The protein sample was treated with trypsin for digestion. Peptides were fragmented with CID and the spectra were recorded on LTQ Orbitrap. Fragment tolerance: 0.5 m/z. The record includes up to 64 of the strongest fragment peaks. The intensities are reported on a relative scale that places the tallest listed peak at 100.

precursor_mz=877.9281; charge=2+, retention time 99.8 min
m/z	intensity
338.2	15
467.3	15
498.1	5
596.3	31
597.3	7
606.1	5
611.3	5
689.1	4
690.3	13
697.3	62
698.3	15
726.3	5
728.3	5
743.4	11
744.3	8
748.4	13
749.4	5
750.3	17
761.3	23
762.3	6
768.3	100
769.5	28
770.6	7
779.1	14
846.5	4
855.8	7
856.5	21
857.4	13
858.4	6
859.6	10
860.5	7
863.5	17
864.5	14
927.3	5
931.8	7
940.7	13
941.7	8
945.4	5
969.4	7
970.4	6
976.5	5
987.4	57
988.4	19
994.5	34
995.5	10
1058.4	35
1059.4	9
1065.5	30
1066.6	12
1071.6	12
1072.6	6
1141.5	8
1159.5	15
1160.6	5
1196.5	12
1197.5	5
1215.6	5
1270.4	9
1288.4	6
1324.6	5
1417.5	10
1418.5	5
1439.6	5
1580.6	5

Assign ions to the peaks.
338.2,y2 +YR
467.3,y3 +E
596.3,y4 +E
697.3,y5 +T
768.3,y6 +A
994.5,y8 +II
1065.5,y9 +A
1196.5,y10 +M
1324.6,y11 +Q
1439.6,y12 +D
690.3,b6
761.3,b7 +A
987.4,b9 +II
1058.4,b10 +A
1159.5,b11 +T
750.3,y6-H2O
863.5,y7-H2O
976.5,y8-H2O
743.4,b7-H2O
856.5,b8-H2O
969.4,b9-H2O
1141.5,b11-H2O
846.5,a8
597.3,y4 isotope
698.3,y5 isotope
762.3,b7 isotope
769.5,y6 isotope
988.4,b9 isotope
995.5,y8 isotope
1059.4,b10 isotope
1066.6,y9 isotope
1160.6,b11 isotope
1197.5,y10 isotope

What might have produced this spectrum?
1. ALMDQMAIIATEEYR (confidence 99%)